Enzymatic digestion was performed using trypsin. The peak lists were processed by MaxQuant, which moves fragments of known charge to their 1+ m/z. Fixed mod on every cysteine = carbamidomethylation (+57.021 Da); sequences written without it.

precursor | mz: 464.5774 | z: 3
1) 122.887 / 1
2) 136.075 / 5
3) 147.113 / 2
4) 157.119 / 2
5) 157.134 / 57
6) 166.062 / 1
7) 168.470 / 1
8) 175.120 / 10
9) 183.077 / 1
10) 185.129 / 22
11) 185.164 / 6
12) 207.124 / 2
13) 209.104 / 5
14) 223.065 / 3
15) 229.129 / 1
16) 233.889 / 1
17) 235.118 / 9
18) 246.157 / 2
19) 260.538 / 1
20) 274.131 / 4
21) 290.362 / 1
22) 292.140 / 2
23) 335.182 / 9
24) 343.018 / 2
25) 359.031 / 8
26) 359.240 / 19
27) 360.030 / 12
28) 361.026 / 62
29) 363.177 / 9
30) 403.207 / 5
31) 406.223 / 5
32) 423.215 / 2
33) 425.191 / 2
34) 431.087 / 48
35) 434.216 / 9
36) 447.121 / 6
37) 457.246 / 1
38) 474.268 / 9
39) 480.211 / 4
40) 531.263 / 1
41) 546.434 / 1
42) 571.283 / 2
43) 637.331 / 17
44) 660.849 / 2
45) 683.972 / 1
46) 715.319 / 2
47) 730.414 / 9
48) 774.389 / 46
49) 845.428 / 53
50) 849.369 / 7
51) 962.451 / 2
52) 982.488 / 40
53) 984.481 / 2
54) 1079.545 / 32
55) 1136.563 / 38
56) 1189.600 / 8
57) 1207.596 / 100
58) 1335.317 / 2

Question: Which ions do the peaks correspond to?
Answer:
y11: 1207.596
a2: 157.134
y7: 845.428
y6: 774.389
y8: 982.488
y10: 1136.563
y9: 1079.545
b2: 185.129
y3: 359.240
y5: 637.331
y1: 175.120
y4: 474.268
int(PH): 235.118
int(AGPH): 363.177
y11-H2O: 1189.600
int(HA): 209.104
Y immonium: 136.075
y11+++: 403.207
int(PH-CO): 207.124
int(GPH): 292.140
y2: 246.157
y7++: 423.215
y12++: 660.849
y2-NH3: 229.129
y9-H2O++: 531.263
y4-NH3: 457.246

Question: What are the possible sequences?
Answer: ALAGPHAHYDIAR
Confidence: confident, 99%